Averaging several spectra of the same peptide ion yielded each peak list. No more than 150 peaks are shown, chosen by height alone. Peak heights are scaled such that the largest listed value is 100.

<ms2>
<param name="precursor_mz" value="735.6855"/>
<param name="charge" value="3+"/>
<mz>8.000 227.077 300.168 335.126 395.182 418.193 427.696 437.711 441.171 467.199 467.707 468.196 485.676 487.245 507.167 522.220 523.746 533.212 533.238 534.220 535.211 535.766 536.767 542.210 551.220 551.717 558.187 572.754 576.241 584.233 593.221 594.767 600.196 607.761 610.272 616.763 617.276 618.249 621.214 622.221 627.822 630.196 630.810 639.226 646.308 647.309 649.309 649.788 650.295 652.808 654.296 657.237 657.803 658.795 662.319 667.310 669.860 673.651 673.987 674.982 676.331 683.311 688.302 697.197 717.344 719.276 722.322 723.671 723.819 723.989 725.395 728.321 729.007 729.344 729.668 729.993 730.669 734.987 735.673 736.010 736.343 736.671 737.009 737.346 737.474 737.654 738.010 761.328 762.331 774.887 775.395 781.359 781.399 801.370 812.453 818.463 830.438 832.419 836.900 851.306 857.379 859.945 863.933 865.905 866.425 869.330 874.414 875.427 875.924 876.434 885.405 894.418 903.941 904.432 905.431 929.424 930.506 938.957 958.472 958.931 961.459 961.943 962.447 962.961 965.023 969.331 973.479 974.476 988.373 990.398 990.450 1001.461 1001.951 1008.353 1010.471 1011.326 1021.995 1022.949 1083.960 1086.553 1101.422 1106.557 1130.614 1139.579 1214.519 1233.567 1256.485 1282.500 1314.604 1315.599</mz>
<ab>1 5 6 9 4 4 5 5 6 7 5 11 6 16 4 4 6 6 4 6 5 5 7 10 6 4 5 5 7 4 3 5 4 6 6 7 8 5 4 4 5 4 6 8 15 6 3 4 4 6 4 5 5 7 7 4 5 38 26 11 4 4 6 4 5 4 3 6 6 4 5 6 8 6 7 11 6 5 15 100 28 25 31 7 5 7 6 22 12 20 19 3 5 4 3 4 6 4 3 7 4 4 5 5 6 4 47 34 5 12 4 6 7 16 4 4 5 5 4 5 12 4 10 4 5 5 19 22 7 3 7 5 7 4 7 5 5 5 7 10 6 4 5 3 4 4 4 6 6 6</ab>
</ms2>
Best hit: EGPN(deam)GSNPDHLLVIDIDENR
How sure: 75%
Alternatives: EGPNGSN(deam)PDHLLVIDIDENR (20%)
Assigned peaks (best match):
y(7)+: 874.414
y(18)+++: 673.651
y(7)+ 13C: 875.427
y(18)+++ 13C: 673.987
y(6)+: 761.328
y(8)+ 13C: 974.476
y(13)++: 774.887
y(8)+: 973.479
y(13)++ 13C: 775.395
y(8)++: 487.245
p+++: 735.673
y(5)+: 646.308
y(6)+ 13C: 762.331
y(17)++: 961.459
y(7)+ 13C2: 876.434
p-NH3+++: 729.993
y(9)+: 1086.553
b(7)-H2O+: 639.226
b(12)++: 616.763
p-H2O+++: 729.668
b(10)-H2O+: 988.373
y(18)-NH3++ 13C: 1001.951
b(9)-H2O+: 851.306
y(16)++: 903.941
b(13)-NH3+ 13C: 1315.599
b(12)-H2O++: 607.761
y(5)+ 13C: 647.309
b(13)-NH3+: 1314.604
b(11)-H2O++: 551.220
y(4)+: 533.212
y(15)-H2O++: 866.425
b(17)++: 894.418
b(11)-H2O+: 1101.422
b(13)-NH3++: 657.803
y(7)++: 437.711
b(7)+: 657.237
b(18)++: 958.931
y(18)-NH3++: 1001.461
y(7)-NH3+: 857.379
y(3)+: 418.193
b(17)-H2O++: 885.405
b(11)-H2O++ 13C: 551.717
b(12)-H2O+: 1214.519
b(9)+: 869.330
b(16)++: 836.900

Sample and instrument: This one is from Zea mays. How were the ions fragmented? By CID.